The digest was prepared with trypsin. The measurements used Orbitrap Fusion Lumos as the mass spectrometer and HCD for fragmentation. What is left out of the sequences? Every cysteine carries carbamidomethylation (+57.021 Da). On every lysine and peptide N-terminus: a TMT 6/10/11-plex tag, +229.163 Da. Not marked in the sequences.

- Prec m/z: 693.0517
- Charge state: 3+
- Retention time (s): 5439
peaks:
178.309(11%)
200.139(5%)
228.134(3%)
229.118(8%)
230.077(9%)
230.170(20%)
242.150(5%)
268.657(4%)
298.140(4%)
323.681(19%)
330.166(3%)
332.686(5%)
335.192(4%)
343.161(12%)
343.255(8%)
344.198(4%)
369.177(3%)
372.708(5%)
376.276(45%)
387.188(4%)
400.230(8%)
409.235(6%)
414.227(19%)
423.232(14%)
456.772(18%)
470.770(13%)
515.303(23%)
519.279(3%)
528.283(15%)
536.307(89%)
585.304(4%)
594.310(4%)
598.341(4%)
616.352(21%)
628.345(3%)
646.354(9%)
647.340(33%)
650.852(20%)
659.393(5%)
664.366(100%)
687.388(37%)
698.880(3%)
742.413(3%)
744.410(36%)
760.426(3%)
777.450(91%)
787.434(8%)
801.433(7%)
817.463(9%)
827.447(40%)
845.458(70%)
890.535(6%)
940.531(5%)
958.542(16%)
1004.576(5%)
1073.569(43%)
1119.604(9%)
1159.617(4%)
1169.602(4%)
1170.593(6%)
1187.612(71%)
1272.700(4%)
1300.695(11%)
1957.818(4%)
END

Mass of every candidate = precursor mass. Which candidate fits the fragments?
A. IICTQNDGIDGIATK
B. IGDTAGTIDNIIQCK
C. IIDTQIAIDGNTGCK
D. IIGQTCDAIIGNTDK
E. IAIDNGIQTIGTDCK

B, peptide IGDTAGTIDNIIQCK.

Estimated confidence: 99%
Marked peaks: 376.28 y1 +K, 536.31 y2 +C, 268.66 y2²⁺, 664.37 y3 +Q, 332.69 y3²⁺, 777.45 y4 +I, 890.54 y5 +I, 1004.58 y6 +N, 1119.60 y7 +D, 343.26 b1 +I, 515.30 b3 +GD, 616.35 b4 +T, 687.39 b5 +A, 744.41 b6 +G, 845.46 b7 +T, 958.54 b8 +I, 1073.57 b9 +D, 1187.61 b10 +N, 1300.70 b11 +I, 519.28 y2-NH3, 646.35 y3-H2O, 647.34 y3-NH3, 760.43 y4-NH3, 598.34 b4-H2O, 827.45 b7-H2O, 940.53 b8-H2O, 1169.60 b10-H2O, 1170.59 b10-NH3, 659.39 a5, 817.46 a7, 1159.62 a10, 1272.70 a11, 200.14 NI-CO internal, 228.13 NI internal, 229.12 ID internal, 230.08 DN internal, 242.15 IQ internal, 330.17 TID internal, 343.16 IDN internal, 387.19 GTID internal, 230.17 intact tag